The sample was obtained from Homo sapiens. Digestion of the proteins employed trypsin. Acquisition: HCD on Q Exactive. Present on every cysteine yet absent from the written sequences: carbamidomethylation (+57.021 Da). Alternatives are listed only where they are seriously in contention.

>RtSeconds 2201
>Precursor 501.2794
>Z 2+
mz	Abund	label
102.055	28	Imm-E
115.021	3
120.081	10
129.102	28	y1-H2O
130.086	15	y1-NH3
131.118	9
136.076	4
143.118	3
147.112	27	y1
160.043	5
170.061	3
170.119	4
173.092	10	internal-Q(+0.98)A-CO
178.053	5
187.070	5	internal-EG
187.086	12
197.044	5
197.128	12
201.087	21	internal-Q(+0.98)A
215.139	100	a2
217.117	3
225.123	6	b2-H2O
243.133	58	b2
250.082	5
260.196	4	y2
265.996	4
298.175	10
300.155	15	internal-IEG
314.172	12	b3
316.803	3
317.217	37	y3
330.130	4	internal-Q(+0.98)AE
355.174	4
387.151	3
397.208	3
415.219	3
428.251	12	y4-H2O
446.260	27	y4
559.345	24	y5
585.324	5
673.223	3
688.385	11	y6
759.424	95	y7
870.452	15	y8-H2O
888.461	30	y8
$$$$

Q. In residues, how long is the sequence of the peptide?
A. Number of residues: 9.

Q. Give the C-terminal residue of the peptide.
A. K, lysine.

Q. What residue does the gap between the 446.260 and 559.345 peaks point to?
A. It works out to 113.085, which fits leucine or isoleucine (L/I) (residue mass 113.084).

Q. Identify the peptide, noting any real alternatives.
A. LQ(+0.98)AEIEGLK
Posterior probability: 99%

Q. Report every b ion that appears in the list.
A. b2 and b3.

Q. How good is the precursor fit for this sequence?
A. Calc. m/z 501.2793, error +0.2 ppm.